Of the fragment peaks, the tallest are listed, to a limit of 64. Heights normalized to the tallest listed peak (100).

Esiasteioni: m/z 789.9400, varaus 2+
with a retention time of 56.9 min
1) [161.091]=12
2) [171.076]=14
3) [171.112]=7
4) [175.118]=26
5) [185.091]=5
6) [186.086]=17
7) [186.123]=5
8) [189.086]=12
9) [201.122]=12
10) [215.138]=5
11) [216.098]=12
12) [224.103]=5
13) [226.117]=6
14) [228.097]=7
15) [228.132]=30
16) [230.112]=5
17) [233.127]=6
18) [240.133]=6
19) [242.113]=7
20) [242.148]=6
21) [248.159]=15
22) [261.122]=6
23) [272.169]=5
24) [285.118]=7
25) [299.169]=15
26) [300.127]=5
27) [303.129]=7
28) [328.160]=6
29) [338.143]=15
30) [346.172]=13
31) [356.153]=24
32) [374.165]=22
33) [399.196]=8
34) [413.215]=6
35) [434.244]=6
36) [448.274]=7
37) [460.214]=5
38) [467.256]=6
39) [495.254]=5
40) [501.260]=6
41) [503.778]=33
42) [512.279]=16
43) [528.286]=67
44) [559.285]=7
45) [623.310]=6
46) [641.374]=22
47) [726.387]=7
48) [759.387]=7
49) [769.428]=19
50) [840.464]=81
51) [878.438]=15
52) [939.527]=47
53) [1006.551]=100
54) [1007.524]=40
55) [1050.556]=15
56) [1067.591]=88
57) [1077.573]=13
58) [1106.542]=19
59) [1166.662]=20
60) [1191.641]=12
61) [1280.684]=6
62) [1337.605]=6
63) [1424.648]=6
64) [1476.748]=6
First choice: INANVQVAQLPAQGR
Estimated probability: 0.99
Alternative assignments: none
Mods: none
Monoisotopic mass: 1577.8638 Da
Explained intensity: 49%
Bonds covered: 10 of 14
Source protein: Neutrophil elastase (ELANE, P08246)
Species: Homo sapiens
Neutral mass: 1577.865 Da
Matched peaks:
- y1+, 175.118
- y5+, 528.286
- y6+, 641.374
- y7+, 769.428
- y8+, 840.464
- y9+, 939.527
- y10+, 1067.591
- y11+, 1166.662
- y12+, 1280.684
- b2+, 228.132
- b3+, 299.169
- b4+, 413.215
- b5+, 512.279
- y10-NH3+, 1050.556
- b5-NH3+, 495.254
- b6-NH3+, 623.310
- int. VA, 171.112
- int. NA, 186.086
- int. QL, 242.148
- int. NAN, 300.127
- int. NANV, 399.196

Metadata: The biological material was derived from Homo sapiens. Experimental condition: material: monocyte culture supernatant (secretome); method: SDS-PAGE in-gel digest, nanoLC-MS/MS Q Exactive HCD, label-free. Fragmentation was carried out by HCD.